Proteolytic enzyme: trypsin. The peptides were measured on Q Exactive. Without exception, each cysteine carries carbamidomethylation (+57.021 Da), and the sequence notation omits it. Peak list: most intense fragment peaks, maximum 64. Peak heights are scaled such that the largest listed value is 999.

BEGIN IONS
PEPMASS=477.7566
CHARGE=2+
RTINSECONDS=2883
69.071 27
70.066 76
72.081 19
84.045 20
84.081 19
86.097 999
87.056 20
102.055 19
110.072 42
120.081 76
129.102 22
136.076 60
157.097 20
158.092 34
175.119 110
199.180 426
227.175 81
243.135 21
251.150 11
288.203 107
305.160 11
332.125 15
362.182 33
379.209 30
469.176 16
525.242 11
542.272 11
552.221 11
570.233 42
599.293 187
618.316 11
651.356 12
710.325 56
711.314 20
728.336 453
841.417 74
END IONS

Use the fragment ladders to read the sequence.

The uncharged mass of the precursor at m/z 477.7566 (2+) is 953.499 Da.

The y ions, taken from the C-terminus, build up from water plus a proton (19.018):
y1 175.119: +156.101 = R
y3 379.209: +204.090 = a gap (could be F + G, in either order)
y4 542.272: +163.063 = Y
y5 599.293: +57.021 = G
y6 728.336: +129.043 = E
y7 841.417: +113.081 = L/I
Subtracting the last y ion from MH+: 113.09 = L/I

These singly charged ions give only part of the sequence: LLEGY[204.090 Da]R. Read L as L or I.

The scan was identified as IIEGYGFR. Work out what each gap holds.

204.090 = GF (calculated 204.090)
The whole peptide comes to 953.497 Da, against 953.499 measured.

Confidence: very strong
Peak labels: [(175.12, "y1"), (379.21, "y3"), (542.27, "y4"), (599.29, "y5"), (728.34, "y6"), (841.42, "y7"), (227.18, "b2"), (158.09, "y1-NH3"), (305.16, "y2-NH3"), (362.18, "y3-NH3"), (525.24, "y4-NH3"), (710.33, "y6-H2O"), (711.31, "y6-NH3"), (199.18, "a2"), (243.14, "internal-IE"), (84.05, "imm E-H2O"), (86.10, "imm L/I"), (102.06, "imm E"), (120.08, "imm F"), (136.08, "imm Y")]